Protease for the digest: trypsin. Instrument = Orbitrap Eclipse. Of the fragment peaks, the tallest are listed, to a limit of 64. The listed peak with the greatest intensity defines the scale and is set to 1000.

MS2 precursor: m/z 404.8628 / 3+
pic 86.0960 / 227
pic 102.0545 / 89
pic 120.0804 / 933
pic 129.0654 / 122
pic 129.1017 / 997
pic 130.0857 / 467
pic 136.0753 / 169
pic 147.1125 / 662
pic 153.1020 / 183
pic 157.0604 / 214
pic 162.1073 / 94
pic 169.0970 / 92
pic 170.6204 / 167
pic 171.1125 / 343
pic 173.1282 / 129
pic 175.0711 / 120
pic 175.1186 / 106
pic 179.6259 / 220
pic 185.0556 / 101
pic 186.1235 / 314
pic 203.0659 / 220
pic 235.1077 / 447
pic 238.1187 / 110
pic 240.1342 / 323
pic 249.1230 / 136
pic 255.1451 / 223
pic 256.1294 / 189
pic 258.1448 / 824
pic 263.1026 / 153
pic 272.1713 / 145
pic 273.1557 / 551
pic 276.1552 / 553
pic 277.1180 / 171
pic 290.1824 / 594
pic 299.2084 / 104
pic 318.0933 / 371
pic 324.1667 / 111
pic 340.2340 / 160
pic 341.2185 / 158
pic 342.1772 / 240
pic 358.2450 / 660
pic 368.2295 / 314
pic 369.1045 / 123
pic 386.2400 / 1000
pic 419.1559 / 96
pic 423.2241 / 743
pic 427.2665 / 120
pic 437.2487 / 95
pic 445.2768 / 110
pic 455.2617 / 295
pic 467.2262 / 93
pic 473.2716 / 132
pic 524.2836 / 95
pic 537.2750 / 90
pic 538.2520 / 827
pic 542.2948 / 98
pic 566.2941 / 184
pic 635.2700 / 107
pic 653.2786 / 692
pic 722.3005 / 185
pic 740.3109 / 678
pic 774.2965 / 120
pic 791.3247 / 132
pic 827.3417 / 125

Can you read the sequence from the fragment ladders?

The precursor ion at m/z 404.8628 carries charge 3+, so its neutral mass is 1211.567 Da.

Take water plus a proton (19.018) as the start and read the y series from the C-terminus:
y1 147.1125: +128.0947 = K
y2 276.1552: +129.0427 = E
y3 423.2241: +147.0689 = F
y4 538.2520: +115.0279 = D
y5 653.2786: +115.0266 = perhaps D
y6 740.3109: +87.0323 = S
y7 827.3417: +87.0308 = S
Last y ion to whole peptide (MH+): 385.23 = residues left unassigned

Here is the b series, read from the N-terminus and starting from a proton (1.007):
b2 186.1235: +185.1162 = a gap that could be G + K
b3 273.1557: +87.0322 = S
b4 386.2400: +113.0843 = L/I
b5 473.2716: +87.0316 = S

Result: [185.1162]SLSS[115.0266]DFEK, incomplete where a mass is shown. Read L as L or I.

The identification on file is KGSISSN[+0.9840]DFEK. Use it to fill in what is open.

185.1162 = KG (calculated 185.116)
115.0266 = N[+0.9840] (calculated 115.027)
Its calculated mass is 1211.567 Da, and the precursor gives 1211.567.

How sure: 0.99
Annotation:
  86.0960 L/I immonium
  102.0545 E immonium
  120.0804 F immonium
  129.1017 y(1)-H2O
  130.0857 y(1)-NH3
  147.1125 y(1)
  157.0604 internal-SS-H2O
  169.0970 b(2)-NH3
  175.0711 internal-SS
  185.0556 internal-SN[+0.9840]-H2O
  186.1235 b(2)
  203.0659 internal-SN[+0.9840]
  235.1077 internal-DF-CO
  249.1230 internal-FE-CO
  255.1451 b(3)-H2O
  256.1294 b(3)-NH3
  258.1448 y(2)-H2O
  263.1026 internal-DF
  273.1557 b(3)
  276.1552 y(2)
  277.1180 internal-FE
  318.0933 internal-SN[+0.9840]D
  358.2450 a(4)
  368.2295 b(4)-H2O
  386.2400 b(4)
  423.2241 y(3)
  445.2768 a(5)
  455.2617 b(5)-H2O
  473.2716 b(5)
  538.2520 y(4)
  542.2948 b(6)-H2O
  635.2700 y(5)-H2O
  653.2786 y(5)
  722.3005 y(6)-H2O
  740.3109 y(6)
  827.3417 y(7)